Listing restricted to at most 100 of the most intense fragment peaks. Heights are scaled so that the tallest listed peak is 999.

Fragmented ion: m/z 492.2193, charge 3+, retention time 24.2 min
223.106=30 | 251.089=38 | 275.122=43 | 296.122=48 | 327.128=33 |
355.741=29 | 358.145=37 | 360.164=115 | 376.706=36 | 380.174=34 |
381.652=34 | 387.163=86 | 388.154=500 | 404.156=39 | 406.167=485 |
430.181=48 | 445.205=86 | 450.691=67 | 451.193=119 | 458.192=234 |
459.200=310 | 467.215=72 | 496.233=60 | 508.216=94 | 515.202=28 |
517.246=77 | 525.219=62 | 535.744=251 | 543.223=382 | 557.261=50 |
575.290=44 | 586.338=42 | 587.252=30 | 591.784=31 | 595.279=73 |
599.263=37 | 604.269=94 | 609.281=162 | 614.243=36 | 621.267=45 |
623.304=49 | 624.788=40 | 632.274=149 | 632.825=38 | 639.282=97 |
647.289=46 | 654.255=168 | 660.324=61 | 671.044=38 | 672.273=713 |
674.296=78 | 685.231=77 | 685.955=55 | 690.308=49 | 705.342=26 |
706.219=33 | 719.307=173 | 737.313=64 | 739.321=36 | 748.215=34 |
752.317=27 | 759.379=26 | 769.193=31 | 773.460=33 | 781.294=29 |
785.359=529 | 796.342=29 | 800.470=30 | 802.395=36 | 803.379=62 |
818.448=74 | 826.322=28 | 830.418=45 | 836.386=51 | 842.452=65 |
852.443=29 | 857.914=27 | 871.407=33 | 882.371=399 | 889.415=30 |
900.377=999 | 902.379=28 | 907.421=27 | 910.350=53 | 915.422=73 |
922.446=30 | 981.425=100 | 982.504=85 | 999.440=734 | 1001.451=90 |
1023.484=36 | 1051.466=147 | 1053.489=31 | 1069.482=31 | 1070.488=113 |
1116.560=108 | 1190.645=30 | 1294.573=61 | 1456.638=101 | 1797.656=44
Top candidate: QEFAVDLEHHSY (99%)
Modified residues: none
Molecular formula: C66H91N17O22
Theoretical neutral mass: 1473.6525 Da
Mass error: -11.1 ppm
Source protein: Exosome complex component 10 (EXOSC10, Q01780)
Location: 308-319
Species: Homo sapiens
Observed mass: 1473.636 Da
Fragment matches:
275.122	int. HH
387.163	b(3)-H2O
388.154	b(3)-NH3
406.167	y(3)
450.691	y(7)^2
458.192	b(4)-H2O
459.200	b(4)-NH3
517.246	int. LEHH
525.219	y(4)-H2O
535.744	y(9)^2
543.223	y(4)
557.261	b(5)-H2O
575.290	b(5)
595.279	b(10)-NH3^2
609.281	y(10)^2
647.289	b(11)^2
654.255	y(5)-H2O
672.273	y(5)
690.308	b(6)
785.359	y(6)
803.379	b(7)
882.371	y(7)-H2O
900.377	y(7)
915.422	b(8)-NH3
981.425	y(8)-H2O
999.440	y(8)
1051.466	b(9)-H2O
1069.482	b(9)
1070.488	y(9)

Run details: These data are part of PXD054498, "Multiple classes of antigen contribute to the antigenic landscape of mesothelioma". The sample material stems from Homo sapiens. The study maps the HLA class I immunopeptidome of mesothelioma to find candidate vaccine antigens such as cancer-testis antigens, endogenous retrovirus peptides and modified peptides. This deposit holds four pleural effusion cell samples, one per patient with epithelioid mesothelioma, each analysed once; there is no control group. Sample conditions: material: pleural effusion cells; clinical group: epithelioid malignant pleural mesothelioma; extract: HLA class I peptides (W6/32 immunoprecipitation). No protease step here; the peptides were measured undigested. Which instrument? Bruker Daltonics timsTOF series.